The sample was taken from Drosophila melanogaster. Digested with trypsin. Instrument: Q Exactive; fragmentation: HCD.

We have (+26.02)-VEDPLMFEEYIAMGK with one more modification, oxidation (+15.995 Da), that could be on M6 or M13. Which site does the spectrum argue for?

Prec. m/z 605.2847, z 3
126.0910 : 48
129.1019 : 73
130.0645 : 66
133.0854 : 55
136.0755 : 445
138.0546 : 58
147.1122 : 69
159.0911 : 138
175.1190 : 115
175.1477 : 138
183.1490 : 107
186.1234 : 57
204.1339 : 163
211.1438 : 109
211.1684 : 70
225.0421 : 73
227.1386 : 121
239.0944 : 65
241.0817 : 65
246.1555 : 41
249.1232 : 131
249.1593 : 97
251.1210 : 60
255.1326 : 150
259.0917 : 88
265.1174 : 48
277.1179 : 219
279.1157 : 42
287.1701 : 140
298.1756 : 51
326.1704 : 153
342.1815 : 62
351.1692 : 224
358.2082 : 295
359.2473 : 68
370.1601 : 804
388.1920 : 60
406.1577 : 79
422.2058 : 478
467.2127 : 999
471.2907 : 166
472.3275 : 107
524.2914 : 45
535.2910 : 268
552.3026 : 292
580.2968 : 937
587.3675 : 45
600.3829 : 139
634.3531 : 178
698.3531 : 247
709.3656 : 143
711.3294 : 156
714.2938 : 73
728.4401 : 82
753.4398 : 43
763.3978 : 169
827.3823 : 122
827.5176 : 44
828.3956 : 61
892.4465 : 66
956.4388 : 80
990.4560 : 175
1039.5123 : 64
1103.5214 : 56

The modification sits at M13, so the peptide is (+26.02)-VEDPLMFEEYIAM(+15.99)GK. Agreement with y4 at 422.2058, y5 at 535.2910 and y6 at 698.3531 is found for M13 but not for M6.

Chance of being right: 0.90
Peak annotations: 126.0910 [b1] | 129.1019 [y1-18] | 136.0755 [imm(Y)] | 147.1122 [y1] | 183.1490 [internal PL-28] | 186.1234 [y2-18] | 204.1339 [y2] | 211.1438 [internal PL] | 227.1386 [a2] | 241.0817 [internal EE-18] | 249.1232 [internal FE-28] | 251.1210 [internal MF-28] | 255.1326 [b2] | 259.0917 [internal EE] | 277.1179 [internal FE] | 279.1157 [internal MF] | 287.1701 [y3-64] | 326.1704 [internal DPL] | 342.1815 [internal PLM] | 351.1692 [y3] | 358.2082 [y4-64] | 370.1601 [b3] | 406.1577 [internal FEE] | 422.2058 [y4] | 467.2127 [b4] | 471.2907 [y5-64] | 535.2910 [y5] | 552.3026 [a5] | 580.2968 [b5] | 634.3531 [y6-64] | 698.3531 [y6] | 763.3978 [y7-64] | 956.4388 [y8] | 1039.5123 [y9-64]